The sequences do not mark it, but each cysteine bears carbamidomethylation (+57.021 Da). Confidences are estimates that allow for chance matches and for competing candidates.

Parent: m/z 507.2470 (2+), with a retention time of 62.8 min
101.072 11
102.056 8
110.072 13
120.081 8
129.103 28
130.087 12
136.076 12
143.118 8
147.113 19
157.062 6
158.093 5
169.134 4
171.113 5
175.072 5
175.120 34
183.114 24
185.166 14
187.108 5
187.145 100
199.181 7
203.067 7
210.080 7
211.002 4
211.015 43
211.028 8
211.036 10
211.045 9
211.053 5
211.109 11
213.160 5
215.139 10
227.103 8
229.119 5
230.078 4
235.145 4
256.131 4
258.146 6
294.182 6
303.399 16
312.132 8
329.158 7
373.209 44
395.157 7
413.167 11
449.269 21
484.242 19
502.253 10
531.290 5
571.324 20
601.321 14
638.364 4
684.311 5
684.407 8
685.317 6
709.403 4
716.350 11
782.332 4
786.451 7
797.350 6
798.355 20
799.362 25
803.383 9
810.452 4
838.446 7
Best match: [-17.0265]-QVSDVEPEK (firm, 99%)
PTMs: cyclisation to pyroglutamate on the N-terminus | Theoretical neutral mass: 1012.4713 Da | Bonds covered: 6 of 8 | Protein: Larval cuticle protein 65Ab1 (Lcp65Ab1, C0HL62) | Stretches of unproven order: Q1-V2, P7-E8
Labelled peaks: 101.072 -> imm. Q, 102.056 -> imm. E, 129.103 -> y1-H2O, 130.087 -> y1-NH3, 147.113 -> y1, 183.114 -> a2, 211.109 -> b2, 258.146 -> y2-H2O, 373.209 -> y3, 395.157 -> b4-H2O, 413.167 -> b4, 484.242 -> y4-H2O, 502.253 -> y4, 601.321 -> y5, 716.350 -> y6, 803.383 -> y7

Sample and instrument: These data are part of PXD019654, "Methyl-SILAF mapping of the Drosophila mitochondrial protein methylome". The sample was taken from Drosophila melanogaster. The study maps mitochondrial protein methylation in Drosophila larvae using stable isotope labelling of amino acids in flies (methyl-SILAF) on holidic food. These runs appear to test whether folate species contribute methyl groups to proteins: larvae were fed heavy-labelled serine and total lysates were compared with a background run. Proteins were proteolysed with trypsin. Fragmented by HCD.